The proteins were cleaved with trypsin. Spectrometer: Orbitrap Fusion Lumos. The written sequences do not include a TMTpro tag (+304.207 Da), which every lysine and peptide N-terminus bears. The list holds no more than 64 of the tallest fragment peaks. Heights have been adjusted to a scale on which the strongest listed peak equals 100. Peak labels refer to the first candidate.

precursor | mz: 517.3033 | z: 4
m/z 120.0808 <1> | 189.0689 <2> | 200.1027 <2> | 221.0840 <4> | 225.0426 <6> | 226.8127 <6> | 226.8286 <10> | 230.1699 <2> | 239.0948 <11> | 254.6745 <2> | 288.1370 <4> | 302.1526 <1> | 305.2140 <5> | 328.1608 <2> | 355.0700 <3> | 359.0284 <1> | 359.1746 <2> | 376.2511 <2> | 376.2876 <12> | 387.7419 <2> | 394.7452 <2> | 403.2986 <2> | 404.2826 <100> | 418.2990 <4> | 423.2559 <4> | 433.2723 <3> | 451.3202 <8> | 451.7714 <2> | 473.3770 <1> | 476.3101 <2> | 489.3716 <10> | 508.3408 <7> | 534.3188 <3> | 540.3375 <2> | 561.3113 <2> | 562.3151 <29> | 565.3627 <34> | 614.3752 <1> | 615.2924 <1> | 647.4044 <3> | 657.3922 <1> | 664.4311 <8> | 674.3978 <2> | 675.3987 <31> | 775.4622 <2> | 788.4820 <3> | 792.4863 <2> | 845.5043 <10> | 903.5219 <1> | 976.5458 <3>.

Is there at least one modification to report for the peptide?
No.

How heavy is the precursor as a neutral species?
Using (m/z − 1.00728) × 4, the mass is 2065.184 Da.

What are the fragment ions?
mz,ion
189.07,internal-GM
200.10,internal-AQ
254.67,y2 2+
288.14,internal-GMV
302.15,internal-IGM
305.21,intact tag
328.16,internal-AQQ
359.17,internal-GMVA
376.25,b1
433.27,b2
451.32,y1
508.34,y2
534.32,a3
562.32,b3
565.36,y3
647.40,y4-NH3
657.39,b4-H2O
664.43,y4
675.40,b4
775.46,y5-NH3
788.48,b5
792.49,y5
845.50,b6
903.52,y6-NH3
976.55,b7

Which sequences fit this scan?
AGELIGMVAQQVGGK
ID confidence: near certain
Not ruled out: none found